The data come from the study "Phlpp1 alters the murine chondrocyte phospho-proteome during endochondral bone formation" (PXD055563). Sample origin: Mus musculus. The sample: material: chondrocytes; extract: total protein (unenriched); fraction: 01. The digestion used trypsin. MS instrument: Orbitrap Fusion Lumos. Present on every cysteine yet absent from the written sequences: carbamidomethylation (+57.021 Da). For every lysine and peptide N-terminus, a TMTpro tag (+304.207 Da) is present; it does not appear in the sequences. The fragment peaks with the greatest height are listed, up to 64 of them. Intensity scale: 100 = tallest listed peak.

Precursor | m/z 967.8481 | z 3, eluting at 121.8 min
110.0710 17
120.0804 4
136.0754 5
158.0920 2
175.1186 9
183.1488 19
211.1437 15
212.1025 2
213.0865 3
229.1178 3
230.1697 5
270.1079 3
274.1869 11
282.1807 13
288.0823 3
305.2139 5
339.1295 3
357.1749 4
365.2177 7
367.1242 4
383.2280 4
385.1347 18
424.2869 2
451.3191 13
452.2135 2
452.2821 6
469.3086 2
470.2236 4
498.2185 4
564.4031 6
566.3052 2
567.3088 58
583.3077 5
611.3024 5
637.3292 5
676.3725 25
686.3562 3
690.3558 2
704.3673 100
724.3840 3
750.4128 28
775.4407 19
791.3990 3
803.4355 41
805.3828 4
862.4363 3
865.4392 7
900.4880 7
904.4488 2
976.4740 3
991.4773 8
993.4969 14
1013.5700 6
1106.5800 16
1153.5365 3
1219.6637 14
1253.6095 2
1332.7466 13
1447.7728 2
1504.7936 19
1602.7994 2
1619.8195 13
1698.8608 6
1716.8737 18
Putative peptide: FDHVPLATPN[+0.9840]GDILIQDLSFEVR (prob. 0.99)
Molecular formula: C126[13C]7H206N30[15N]2O40
Mass error: -0.7 ppm
Bonds covered: 19 of 22
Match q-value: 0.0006
Protein match: ATP-binding cassette sub-family D member 3 (Abcd3, P55096)
Residues: 442-464
Protein's organism: Mus musculus
Order not shown by the fragments: A7-T8, S19-E21
Fragment annotation:
110.0710	imm(H)
120.0804	imm(F)
158.0920	y1-NH3
175.1186	y1
183.1488	PL-CO internal
211.1437	PL internal
213.0865	PN[+0.9840] internal
229.1178	DI internal
270.1079	PN[+0.9840]G internal
274.1869	y2
282.1807	PLA internal
288.0823	N[+0.9840]GD internal
305.2139	intact tag
357.1749	IQD internal
383.2280	PLAT internal
385.1347	PN[+0.9840]GD internal
424.2869	a1
452.2821	b1
498.2185	PN[+0.9840]GDI internal
567.3088	b2
611.3024	PN[+0.9840]GDIL internal
637.3292	y5
676.3725	a3
686.3562	b3-H2O
704.3673	b3
724.3840	y12^2
750.4128	y6
775.4407	a4
803.4355	b4
865.4392	y7
900.4880	b5
976.4740	y8-NH3
993.4969	y8
1013.5700	b6
1106.5800	y9
1219.6637	y10
1332.7466	y11
1447.7728	y12
1504.7936	y13
1602.7994	y14-NH3
1619.8195	y14
1698.8608	y15-H2O
1716.8737	y15